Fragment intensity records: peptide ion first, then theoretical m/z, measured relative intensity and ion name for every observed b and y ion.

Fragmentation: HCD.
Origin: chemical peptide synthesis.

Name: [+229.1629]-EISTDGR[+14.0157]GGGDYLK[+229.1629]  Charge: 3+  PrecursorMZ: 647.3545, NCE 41
359.213 (rel. 64) b1
376.276 (rel. 66) y1
472.297 (rel. 27) b2
489.360 (rel. 33) y2
501.775 (rel. 4) b7++
554.819 (rel. 2) y8++
558.796 (rel. 2) b9++
559.329 (rel. 16) b3
583.330 (rel. 100) y9++
587.307 (rel. 2) b10++
640.843 (rel. 4) y10++
644.820 (rel. 58) b11++
652.423 (rel. 45) y3
660.377 (rel. 9) b4
691.367 (rel. 2) y11++
726.352 (rel. 6) b12++
734.883 (rel. 8) y12++
767.450 (rel. 5) y4
775.404 (rel. 63) b5
782.894 (rel. 3) b13++
791.425 (rel. 10) y13++
824.472 (rel. 8) y5
832.425 (rel. 15) b6
881.493 (rel. 8) y6
938.514 (rel. 26) y7
1288.633 (rel. 2) b11

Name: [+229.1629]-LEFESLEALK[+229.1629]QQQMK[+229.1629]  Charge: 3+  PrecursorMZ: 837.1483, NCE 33
343.254 (rel. 25) b1
376.276 (rel. 38) y1
472.297 (rel. 25) b2
507.316 (rel. 12) y2
624.879 (rel. 12) y6++
635.375 (rel. 12) y3
716.939 (rel. 12) y8++
748.408 (rel. 12) b4
763.433 (rel. 12) y4
809.976 (rel. 25) b10++
838.003 (rel. 100) y10++
874.006 (rel. 25) b11++
881.518 (rel. 12) y11++
891.492 (rel. 12) y5
938.035 (rel. 12) b12++
1067.585 (rel. 12) b14++
1077.567 (rel. 12) b7
1084.095 (rel. 25) y14++

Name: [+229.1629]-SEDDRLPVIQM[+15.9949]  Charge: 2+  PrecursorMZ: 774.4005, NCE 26
294.112 (rel. 16) y2
317.202 (rel. 5) b1
407.196 (rel. 12) y3
446.245 (rel. 8) b2
561.272 (rel. 80) b3
571.306 (rel. 13) b8++
603.317 (rel. 20) y5
627.848 (rel. 27) b9++
676.299 (rel. 43) b4
691.878 (rel. 100) b10++
716.401 (rel. 9) y6
832.400 (rel. 11) b5
872.502 (rel. 35) y7
945.484 (rel. 15) b6
987.529 (rel. 58) y8
1042.537 (rel. 14) b7
1141.605 (rel. 18) b8
1254.689 (rel. 29) b9
1382.748 (rel. 9) b10

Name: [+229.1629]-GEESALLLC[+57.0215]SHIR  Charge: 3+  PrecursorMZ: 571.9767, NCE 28
175.119 (rel. 22) y1
213.135 (rel. 2) y3++
256.651 (rel. 1) y4++
288.203 (rel. 6) y2
336.666 (rel. 10) y5++
393.208 (rel. 11) y6++
416.234 (rel. 2) b2
425.262 (rel. 7) y3
449.750 (rel. 7) y7++
506.292 (rel. 3) y8++
512.294 (rel. 25) y4
545.277 (rel. 8) b3
632.309 (rel. 23) b4
672.325 (rel. 85) y5
703.346 (rel. 100) b5
770.406 (rel. 3) b12++
785.409 (rel. 76) y6
816.430 (rel. 86) b6
898.493 (rel. 40) y7
929.514 (rel. 34) b7
1011.577 (rel. 8) y8
1042.598 (rel. 5) b8

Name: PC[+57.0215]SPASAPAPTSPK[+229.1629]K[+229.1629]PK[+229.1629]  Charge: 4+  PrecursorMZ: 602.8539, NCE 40
258.091 (rel. 47) b2
345.123 (rel. 19) b3
376.276 (rel. 35) y1
428.971 (rel. 3) y5+++
457.981 (rel. 4) y6+++
473.328 (rel. 22) y2
491.664 (rel. 2) y7+++
524.015 (rel. 57) y8+++
547.694 (rel. 12) y9+++
580.045 (rel. 41) y10+++
642.952 (rel. 30) y5++
686.468 (rel. 18) y6++
736.992 (rel. 7) y7++
785.518 (rel. 100) y8++
821.037 (rel. 22) y9++
830.586 (rel. 4) y3
869.563 (rel. 72) y10++
905.082 (rel. 10) y11++
948.598 (rel. 7) y12++
984.116 (rel. 5) y13++
1284.897 (rel. 9) y5

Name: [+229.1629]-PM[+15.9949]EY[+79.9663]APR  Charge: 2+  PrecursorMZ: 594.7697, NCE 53
175.119 (rel. 100) y1
272.172 (rel. 64) y2
343.209 (rel. 15) y3
474.258 (rel. 8) b2
586.238 (rel. 27) y4
603.301 (rel. 8) b3
715.281 (rel. 12) y5

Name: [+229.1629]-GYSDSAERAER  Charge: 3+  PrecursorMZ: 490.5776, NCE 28
175.119 (rel. 16) y1
266.154 (rel. 10) y4++
375.199 (rel. 4) y3
409.709 (rel. 100) y7++
450.255 (rel. 2) b2
467.223 (rel. 2) y8++
510.739 (rel. 1) y9++
537.287 (rel. 2) b3
548.267 (rel. 2) b8++
583.786 (rel. 1) b9++
648.307 (rel. 12) b10++
652.314 (rel. 43) b4
739.346 (rel. 3) b5
810.383 (rel. 2) b6
939.426 (rel. 1) b7

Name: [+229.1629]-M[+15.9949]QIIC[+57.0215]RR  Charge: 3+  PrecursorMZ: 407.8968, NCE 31
166.114 (rel. 9) y2++
175.119 (rel. 100) y1
246.129 (rel. 9) y3++
302.671 (rel. 13) y4++
331.220 (rel. 7) y2
359.213 (rel. 25) y5++
377.206 (rel. 24) b1
423.242 (rel. 60) y6++
491.251 (rel. 42) y3
505.264 (rel. 56) b2
524.286 (rel. 5) b6++
604.335 (rel. 15) y4
618.348 (rel. 20) b3
717.419 (rel. 2) y5
731.432 (rel. 2) b4
845.477 (rel. 11) y6

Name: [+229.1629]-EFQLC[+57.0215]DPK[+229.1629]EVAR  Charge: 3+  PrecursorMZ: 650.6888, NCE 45
175.119 (rel. 93) y1
246.156 (rel. 13) y2
345.224 (rel. 35) y3
359.213 (rel. 100) b1
464.793 (rel. 100) y6++
474.267 (rel. 10) y4
506.281 (rel. 64) b2
522.306 (rel. 2) y7++
634.340 (rel. 88) b3
658.863 (rel. 1) y9++
738.900 (rel. 3) b8++
747.424 (rel. 21) b4
796.427 (rel. 2) y11++
888.474 (rel. 2) b11++
907.455 (rel. 8) b5
928.578 (rel. 45) y6
1022.481 (rel. 40) b6
1043.605 (rel. 2) y7
1119.534 (rel. 2) b7
1203.635 (rel. 3) y8
1316.719 (rel. 3) y9

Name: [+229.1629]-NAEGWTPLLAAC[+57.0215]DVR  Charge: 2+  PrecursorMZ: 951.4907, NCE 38
175.119 (rel. 24) y1
274.187 (rel. 100) y2
344.213 (rel. 29) b1
389.214 (rel. 3) y3
415.250 (rel. 17) b2
544.293 (rel. 20) b3
549.245 (rel. 2) y4
601.314 (rel. 17) b4
620.282 (rel. 3) y5
691.319 (rel. 5) y6
787.394 (rel. 13) b5
804.403 (rel. 2) y7
888.441 (rel. 14) b6
1014.540 (rel. 11) y9
1098.578 (rel. 4) b8
1115.588 (rel. 3) y10
1211.662 (rel. 2) b9
1301.667 (rel. 1) y11
1358.688 (rel. 4) y12
1487.731 (rel. 1) y13

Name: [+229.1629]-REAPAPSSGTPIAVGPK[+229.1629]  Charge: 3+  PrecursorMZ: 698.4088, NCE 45
193.639 (rel. 1) b1++
237.168 (rel. 10) y2++
258.161 (rel. 5) b2++
265.679 (rel. 1) y3++
293.679 (rel. 5) b3++
342.206 (rel. 8) b4++
376.276 (rel. 51) y1
377.724 (rel. 13) b5++
386.271 (rel. 13) b1
426.250 (rel. 12) b6++
469.766 (rel. 17) b7++
473.328 (rel. 59) y2
513.282 (rel. 13) b8++
515.314 (rel. 10) b2
530.350 (rel. 100) y3
541.793 (rel. 29) b9++
586.351 (rel. 9) b3
592.317 (rel. 17) b10++
629.418 (rel. 33) y4
640.843 (rel. 7) b11++
683.404 (rel. 7) b4
697.385 (rel. 2) b12++
700.456 (rel. 32) y5
732.904 (rel. 1) b13++
754.441 (rel. 26) b5
813.540 (rel. 5) y6
910.592 (rel. 8) y7
938.526 (rel. 4) b7
1025.558 (rel. 4) b8
1082.579 (rel. 11) b9
1183.627 (rel. 9) b10
1393.764 (rel. 1) b12

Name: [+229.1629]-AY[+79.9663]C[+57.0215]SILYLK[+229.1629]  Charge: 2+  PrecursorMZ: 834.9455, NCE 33
301.207 (rel. 32) b1
376.276 (rel. 100) y1
489.360 (rel. 56) y2
544.237 (rel. 16) b2
652.423 (rel. 60) y3
704.268 (rel. 10) b3
765.507 (rel. 43) y4
791.300 (rel. 14) b4
878.591 (rel. 11) y5
904.384 (rel. 28) b5
965.623 (rel. 11) y6
1017.468 (rel. 39) b6
1125.654 (rel. 9) y7
1180.531 (rel. 27) b7
1293.615 (rel. 22) b8
1368.684 (rel. 7) y8

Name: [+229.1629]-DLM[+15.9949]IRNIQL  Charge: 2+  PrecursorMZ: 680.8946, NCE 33
132.102 (rel. 5) y1
260.160 (rel. 27) y2
345.197 (rel. 78) b1
437.755 (rel. 21) b5++
458.281 (rel. 31) b2
494.776 (rel. 29) b6++
551.318 (rel. 16) b7++
605.317 (rel. 37) b3
615.347 (rel. 100) b8++
643.389 (rel. 16) y5
718.401 (rel. 20) b4
756.473 (rel. 15) y6
903.508 (rel. 8) y7
1016.592 (rel. 27) y8